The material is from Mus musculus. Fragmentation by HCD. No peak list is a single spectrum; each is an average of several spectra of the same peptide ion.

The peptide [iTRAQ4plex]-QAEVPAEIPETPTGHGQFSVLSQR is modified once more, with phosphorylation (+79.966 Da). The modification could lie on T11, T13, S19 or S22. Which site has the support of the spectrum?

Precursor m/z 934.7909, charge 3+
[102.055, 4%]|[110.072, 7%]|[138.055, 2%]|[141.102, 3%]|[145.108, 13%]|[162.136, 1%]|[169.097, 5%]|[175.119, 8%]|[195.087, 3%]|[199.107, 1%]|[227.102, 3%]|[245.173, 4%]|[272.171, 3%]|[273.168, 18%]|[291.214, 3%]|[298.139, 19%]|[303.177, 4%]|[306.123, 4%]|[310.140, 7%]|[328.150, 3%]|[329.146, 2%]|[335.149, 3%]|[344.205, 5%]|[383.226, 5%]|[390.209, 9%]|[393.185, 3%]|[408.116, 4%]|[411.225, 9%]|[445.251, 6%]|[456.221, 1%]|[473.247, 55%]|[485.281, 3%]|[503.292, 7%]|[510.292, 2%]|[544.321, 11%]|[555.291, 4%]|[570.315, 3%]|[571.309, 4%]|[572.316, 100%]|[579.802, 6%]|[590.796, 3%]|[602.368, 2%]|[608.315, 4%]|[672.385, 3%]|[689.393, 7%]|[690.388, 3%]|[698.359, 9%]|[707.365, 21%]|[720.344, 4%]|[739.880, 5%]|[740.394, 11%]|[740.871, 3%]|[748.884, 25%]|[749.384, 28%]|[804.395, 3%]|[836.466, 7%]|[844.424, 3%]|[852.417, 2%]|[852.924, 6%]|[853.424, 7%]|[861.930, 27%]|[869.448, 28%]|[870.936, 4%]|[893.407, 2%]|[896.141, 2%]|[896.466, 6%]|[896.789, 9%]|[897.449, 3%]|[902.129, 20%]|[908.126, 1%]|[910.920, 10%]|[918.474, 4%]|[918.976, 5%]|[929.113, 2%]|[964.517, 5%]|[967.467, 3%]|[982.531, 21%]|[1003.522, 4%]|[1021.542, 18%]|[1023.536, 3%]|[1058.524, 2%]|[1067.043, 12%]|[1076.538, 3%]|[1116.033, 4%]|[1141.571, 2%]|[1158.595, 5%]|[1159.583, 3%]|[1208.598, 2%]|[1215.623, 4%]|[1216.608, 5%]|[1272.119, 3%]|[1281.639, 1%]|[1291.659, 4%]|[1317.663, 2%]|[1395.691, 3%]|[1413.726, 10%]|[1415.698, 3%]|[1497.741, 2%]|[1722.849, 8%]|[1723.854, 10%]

When tested against y13^2+ at 707.365 and y13 at 1413.726, the placement at T11 holds and the placement at T13 does not. Take y13^2+ at 707.365, y9 at 1021.542 and y13 at 1413.726: this evidence fits T11 and not S19. On the basis of y13^2+ at 707.365, y9 at 1021.542 and y13 at 1413.726, the site that fits is T11, not S22. The peptide is [iTRAQ4plex]-QAEVPAEIPET[Phospho]PTGHGQFSVLSQR; the site is T11.

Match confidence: very strong
Fragment matches: y1 175.119, y2 303.177, y3 390.209, y4 503.292, y6 689.393, y7 836.466, y8 964.517, y9 1021.542, y10 1158.595, y10^2+ 579.802, y11 1215.623, y11^2+ 608.315, y13 1413.726, y13^2+ 707.365, y16^2+ 910.920, y17^2+ 967.467, y20^2+ 1116.033, b1 273.168, b2 344.205, b3 473.247, b4 572.316, b7 869.448, b8 982.531, y4-H2O 485.281, y9-H2O 1003.522, y10-NH3 1141.571, y13-H2O^2+ 698.359, y14-H3PO4^2+ 748.884, y16-H3PO4 1722.849, y16-H3PO4^2+ 861.930, y17-H3PO4^2+ 918.474, y20-H3PO4^2+ 1067.043, y23-H3PO4^2+ 1216.608, b3-NH3 456.221, b4-NH3 555.291, b7-NH3 852.417, b11-H3PO4 1291.659, b16-H3PO4^2+ 870.936, a1 245.173, a3 445.251, a4 544.321, prec-H3PO4^3+ 902.129, prec-NH3^3+ 929.113, int PA-CO 141.102, int PA 169.097, int GH 195.087, int PT 199.107, int PE 227.102, int PAE 298.139, int PTGH 393.185, int PET[Phospho] 408.116, int PAEI 411.225, imm E 102.055, imm H 110.072, intact tag 145.108, y6 isotope 690.388, y14-H3PO4^2+ isotope 749.384, y17-H3PO4^2+ isotope 918.976, y10 isotope 1159.583, y16-H3PO4 isotope 1723.854